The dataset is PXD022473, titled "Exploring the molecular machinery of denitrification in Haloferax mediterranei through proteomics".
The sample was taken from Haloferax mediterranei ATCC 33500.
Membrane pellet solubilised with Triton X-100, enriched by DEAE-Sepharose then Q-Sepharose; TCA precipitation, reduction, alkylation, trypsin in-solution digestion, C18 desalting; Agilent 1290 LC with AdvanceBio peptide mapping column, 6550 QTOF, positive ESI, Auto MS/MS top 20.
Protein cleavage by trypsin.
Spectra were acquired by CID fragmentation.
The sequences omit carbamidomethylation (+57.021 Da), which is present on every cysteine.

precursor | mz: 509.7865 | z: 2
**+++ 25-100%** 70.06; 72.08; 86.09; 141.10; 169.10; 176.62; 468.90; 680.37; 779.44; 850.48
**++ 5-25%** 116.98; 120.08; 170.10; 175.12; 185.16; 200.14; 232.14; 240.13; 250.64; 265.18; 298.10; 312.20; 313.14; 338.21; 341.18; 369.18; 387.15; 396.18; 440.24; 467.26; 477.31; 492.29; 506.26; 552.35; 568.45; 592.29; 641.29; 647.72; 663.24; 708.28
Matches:
#1 PAAVTSLFGR, 99%
Formula: C46H75N13O13
Precursor mass error: -2.2 ppm
Cleavages seen: 7 of 9
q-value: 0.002
Protein: Sulfite exporter TauE/SafE family protein (HFX_0940, I3R349)
Termini: one end was not made by the enzyme
Residues whose order the peaks leave open: P1-A2, L7-F8
Peaks accounted for:
175.12: y1 +R
232.14: y2 +G
492.29: y4 +LF
680.37: y6 +TS
779.44: y7 +V
850.48: y8 +A
169.10: b2 +PA
240.13: b3 +A
440.24: b5 +VT
141.10: a2
70.06: imm. P
72.08: imm. V
86.09: imm. L/I
120.08: imm. F